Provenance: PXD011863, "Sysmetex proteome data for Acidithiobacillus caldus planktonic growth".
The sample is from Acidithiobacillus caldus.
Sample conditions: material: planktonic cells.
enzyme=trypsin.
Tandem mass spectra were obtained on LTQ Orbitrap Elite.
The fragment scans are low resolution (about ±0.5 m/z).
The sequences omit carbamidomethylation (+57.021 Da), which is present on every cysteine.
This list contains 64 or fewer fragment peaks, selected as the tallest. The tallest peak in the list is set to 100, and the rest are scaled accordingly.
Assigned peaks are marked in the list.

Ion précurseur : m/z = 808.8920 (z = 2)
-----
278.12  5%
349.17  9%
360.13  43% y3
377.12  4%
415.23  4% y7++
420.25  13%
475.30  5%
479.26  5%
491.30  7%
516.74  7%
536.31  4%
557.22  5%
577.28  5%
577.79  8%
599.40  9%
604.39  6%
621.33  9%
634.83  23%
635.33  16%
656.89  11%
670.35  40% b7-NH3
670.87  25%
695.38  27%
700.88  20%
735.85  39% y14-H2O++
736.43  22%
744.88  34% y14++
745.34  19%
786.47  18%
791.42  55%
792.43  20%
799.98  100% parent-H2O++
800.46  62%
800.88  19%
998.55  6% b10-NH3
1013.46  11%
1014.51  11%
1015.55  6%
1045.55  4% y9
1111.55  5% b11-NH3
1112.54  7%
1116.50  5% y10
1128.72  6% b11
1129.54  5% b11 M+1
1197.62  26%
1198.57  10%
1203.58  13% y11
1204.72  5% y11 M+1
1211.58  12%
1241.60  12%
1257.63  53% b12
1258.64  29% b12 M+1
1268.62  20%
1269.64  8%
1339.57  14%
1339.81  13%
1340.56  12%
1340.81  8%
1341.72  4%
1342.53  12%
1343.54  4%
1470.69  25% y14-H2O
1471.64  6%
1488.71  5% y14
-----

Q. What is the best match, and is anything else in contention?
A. QATISADTARIEPED
Match confidence: 99%

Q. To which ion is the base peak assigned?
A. The m/z 799.98 peak is parent-H2O++, meaning the whole peptide after loss of water.

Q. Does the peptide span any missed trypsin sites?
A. 1, on the C-terminal side of R10.